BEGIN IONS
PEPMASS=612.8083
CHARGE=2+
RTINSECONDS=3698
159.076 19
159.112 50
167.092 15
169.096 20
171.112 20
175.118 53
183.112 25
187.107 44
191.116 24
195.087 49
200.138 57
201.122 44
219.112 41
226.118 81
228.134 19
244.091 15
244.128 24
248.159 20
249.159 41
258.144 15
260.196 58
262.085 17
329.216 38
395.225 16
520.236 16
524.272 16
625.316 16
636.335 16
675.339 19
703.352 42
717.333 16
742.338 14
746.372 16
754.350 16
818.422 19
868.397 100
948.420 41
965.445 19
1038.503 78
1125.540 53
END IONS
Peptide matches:
#1 VSGINETEFTK (confidence 99%)
Formula: C53H85N13O20
Monoisotopic mass: 1223.6034 Da
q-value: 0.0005
Neutral mass: 1223.602 Da
Residues whose order the peaks leave open: T10-K11
Labelled peaks:
159.112  a2
169.096  b2-H2O
171.112  internal GI
187.107  b2
200.138  internal IN-CO
226.118  b3-H2O
228.134  internal IN
244.091  internal NE
244.128  b3
248.159  y2
258.144  internal SGI
395.225  y3
524.272  y4
625.316  y5
754.350  y6
868.397  y7
1038.503  y9
1125.540  y10

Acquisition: Proteins were digested with trypsin. MS instrument: Q Exactive | fragmentation: HCD.